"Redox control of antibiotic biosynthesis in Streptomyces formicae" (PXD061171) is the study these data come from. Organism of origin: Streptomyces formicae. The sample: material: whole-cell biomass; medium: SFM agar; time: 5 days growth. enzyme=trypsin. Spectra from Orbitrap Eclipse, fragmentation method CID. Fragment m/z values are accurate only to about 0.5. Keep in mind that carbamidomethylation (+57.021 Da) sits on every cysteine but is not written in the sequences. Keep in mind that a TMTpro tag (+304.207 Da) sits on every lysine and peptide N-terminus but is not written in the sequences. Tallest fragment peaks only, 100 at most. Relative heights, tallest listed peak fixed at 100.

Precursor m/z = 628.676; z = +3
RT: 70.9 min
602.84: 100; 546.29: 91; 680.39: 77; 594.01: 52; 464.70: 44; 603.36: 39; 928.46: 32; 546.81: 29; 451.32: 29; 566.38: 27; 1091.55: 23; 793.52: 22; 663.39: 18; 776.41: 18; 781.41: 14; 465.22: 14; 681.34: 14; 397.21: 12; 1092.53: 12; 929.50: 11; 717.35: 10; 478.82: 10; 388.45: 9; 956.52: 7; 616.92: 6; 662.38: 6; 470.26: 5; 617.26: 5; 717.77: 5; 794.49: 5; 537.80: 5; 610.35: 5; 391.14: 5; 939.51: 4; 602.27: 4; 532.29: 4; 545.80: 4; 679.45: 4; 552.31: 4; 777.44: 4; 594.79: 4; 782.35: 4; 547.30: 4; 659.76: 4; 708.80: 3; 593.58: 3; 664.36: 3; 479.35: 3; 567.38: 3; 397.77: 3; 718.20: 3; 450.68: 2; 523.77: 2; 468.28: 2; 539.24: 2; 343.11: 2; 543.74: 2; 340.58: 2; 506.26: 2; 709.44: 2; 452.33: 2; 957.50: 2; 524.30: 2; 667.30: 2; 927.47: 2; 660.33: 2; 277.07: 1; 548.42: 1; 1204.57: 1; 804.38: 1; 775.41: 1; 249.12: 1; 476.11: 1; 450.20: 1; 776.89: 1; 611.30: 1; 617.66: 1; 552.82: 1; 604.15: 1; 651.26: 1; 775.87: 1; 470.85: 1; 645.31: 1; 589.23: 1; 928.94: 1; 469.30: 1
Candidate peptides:
#1 YAAGNFYINDK (very strong)
Modified residues: only the fixed ones | Elemental formula: C75[13C]14H132N16[15N]4O24 | Share of listed intensity explained: 75% | Cleavages seen: 9 of 10 | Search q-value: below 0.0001 | Stretches of unproven order: G4-N5
Labelled peaks: 451.32 y1 +K, 566.38 y2 +D, 680.39 y3 +N, 793.52 y4 +I, 397.21 y4²⁺, 956.52 y5 +Y, 478.82 y5²⁺, 552.31 y6²⁺ +F, 468.28 b1 +Y, 539.24 b2 +A, 610.35 b3 +A, 781.41 b5 +GN, 391.14 b5²⁺, 928.46 b6 +F, 464.70 b6²⁺, 1091.55 b7 +Y, 546.29 b7²⁺, 602.84 b8²⁺ +I, 659.76 b9²⁺ +N, 717.35 b10²⁺ +D, 662.38 y3-H2O, 663.39 y3-NH3, 776.41 y4-NH3, 939.51 y5-NH3, 594.01 b8-H2O²⁺, 452.33 y1 M+1, 567.38 y2 M+1, 611.30 b3 M+1, 681.34 y3 M+1, 782.35 b5 M+1, 794.49 y4 M+1, 957.50 y5 M+1, 1092.53 b7 M+1